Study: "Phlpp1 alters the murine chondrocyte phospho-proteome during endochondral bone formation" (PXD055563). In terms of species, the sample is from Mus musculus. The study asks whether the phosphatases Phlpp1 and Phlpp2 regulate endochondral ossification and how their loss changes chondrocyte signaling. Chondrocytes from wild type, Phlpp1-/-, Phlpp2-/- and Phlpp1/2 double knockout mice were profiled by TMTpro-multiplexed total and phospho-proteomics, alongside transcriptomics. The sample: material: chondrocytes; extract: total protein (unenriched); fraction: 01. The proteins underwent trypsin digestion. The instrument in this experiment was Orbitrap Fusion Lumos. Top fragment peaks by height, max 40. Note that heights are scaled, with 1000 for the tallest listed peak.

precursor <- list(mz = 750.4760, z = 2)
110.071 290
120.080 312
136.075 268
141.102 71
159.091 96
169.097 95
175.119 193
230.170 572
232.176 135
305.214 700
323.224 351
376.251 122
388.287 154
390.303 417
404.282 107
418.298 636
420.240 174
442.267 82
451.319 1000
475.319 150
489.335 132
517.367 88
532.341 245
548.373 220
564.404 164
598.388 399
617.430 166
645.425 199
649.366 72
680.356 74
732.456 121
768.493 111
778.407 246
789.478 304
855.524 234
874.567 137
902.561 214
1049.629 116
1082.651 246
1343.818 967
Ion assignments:
451.319  y(1)
598.388  y(2)
768.493  y(4)
855.524  y(5)
1082.651  y(8)
418.298  b(1)
475.319  b(2)
532.341  b(3)
645.425  b(4)
732.456  b(5)
789.478  b(6)
902.561  b(7)
1049.629  b(8)
390.303  a(1)
617.430  a(4)
874.567  a(7)
120.080  imm(F)
305.214  cleaved tag
ID: [+304.2071]-IGGISGIFK[+304.2071], probability 99%
Chemical formula: C58[13C]14H120N12[15N]4O17 | Theoretical neutral mass: 1498.9368 Da | Mass error: +0.4 ppm | Cleavages seen: 8 of 8 | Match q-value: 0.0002 | Measured neutral mass: 1498.937 Da | Stretches of unproven order: none